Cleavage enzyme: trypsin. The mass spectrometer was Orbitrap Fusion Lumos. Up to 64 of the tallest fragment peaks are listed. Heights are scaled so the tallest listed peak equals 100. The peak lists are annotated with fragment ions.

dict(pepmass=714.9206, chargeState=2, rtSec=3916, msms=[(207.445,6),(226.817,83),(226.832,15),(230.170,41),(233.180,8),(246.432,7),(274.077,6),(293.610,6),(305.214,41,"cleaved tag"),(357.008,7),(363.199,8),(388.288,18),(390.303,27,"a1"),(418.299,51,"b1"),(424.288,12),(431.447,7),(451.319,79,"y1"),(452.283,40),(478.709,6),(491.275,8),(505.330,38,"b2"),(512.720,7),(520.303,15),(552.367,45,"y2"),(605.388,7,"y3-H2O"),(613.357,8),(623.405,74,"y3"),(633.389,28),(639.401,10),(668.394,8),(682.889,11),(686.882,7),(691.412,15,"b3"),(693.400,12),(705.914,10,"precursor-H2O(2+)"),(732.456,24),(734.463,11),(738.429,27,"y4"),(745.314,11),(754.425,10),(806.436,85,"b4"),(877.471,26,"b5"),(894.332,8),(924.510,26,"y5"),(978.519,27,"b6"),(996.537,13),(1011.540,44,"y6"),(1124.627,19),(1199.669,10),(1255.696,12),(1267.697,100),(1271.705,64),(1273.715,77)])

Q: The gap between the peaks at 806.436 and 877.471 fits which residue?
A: The separation is 71.035, consistent with alanine (A) at residue mass 71.037.

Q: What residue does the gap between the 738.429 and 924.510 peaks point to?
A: The gap is 186.081, which matches tryptophan (W), residue mass 186.079.

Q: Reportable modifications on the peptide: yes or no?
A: Yes, list a TMTpro tag on the N-terminus and a TMTpro tag on K7.

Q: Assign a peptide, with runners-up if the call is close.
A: [TMTpro]-LSWDATK[TMTpro] [99%]

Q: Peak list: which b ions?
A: b1, b2, b3, b4, b5 and b6.

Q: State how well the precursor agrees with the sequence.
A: Calculated m/z 714.9208 implies an error of -0.2 ppm.